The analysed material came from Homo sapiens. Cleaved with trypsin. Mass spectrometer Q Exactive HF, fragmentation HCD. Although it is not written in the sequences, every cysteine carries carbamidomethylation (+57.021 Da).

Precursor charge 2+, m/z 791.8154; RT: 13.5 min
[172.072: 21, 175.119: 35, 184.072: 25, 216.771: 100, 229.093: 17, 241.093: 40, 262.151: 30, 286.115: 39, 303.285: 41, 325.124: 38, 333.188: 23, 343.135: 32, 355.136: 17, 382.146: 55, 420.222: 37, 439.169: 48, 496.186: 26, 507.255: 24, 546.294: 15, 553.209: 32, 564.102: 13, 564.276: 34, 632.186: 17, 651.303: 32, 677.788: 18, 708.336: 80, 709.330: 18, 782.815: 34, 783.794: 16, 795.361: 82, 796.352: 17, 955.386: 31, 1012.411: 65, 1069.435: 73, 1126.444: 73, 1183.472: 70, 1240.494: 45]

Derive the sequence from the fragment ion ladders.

For the precursor at m/z 791.8154 in charge state 2+, the neutral mass is 1581.616 Da.

From a start of water plus a proton (19.018), the y ions read from the C-terminal end:
y1 175.119: +156.101 = R
y2 262.151: +87.032 = S
y3 333.188: +71.037 = A
y4 420.222: +87.034 = S
y5 507.255: +87.033 = S
y6 564.276: +57.021 = G
y7 651.303: +87.027 = S
y8 708.336: +57.033 = G
y9 795.361: +87.025 = S
y10 955.386: +160.025 = C(+57.02)
y11 1012.411: +57.025 = G
y12 1069.435: +57.024 = G
y13 1126.444: +57.009 = G
y14 1183.472: +57.028 = G
y15 1240.494: +57.022 = G
Last y ion to MH+: 342.13 = a stretch of undetermined residues

The b series is read from the N-terminus and starts from a proton (1.007):
b(n) 172.072: +171.065 = a gap consistent with G + N
b(n) 229.093: +57.021 = G
b(n) 286.115: +57.022 = G
b(n) 343.135: +57.020 = G

These singly charged ions give only part of the sequence: [171.065]GGGGGGGGCSGSGSSASR.

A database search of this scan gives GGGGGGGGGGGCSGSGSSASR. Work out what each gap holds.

- GGG: calculated 171.064, observed 171.065
The whole peptide comes to 1581.619 Da, against 1581.616 measured.

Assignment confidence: 0.99
Assignments:
mz,ion
172.072,b3
175.119,y1
229.093,b4
262.151,y2
286.115,b5
325.124,b6-H2O
333.188,y3
343.135,b6
382.146,b7-H2O
420.222,y4
439.169,b8-H2O
496.186,b9-H2O
507.255,y5
553.209,b10-H2O
564.276,y6
651.303,y7
708.336,y8
782.815,p-H2O++
795.361,y9
955.386,y10
1012.411,y11
1069.435,y12
1126.444,y13
1183.472,y14
1240.494,y15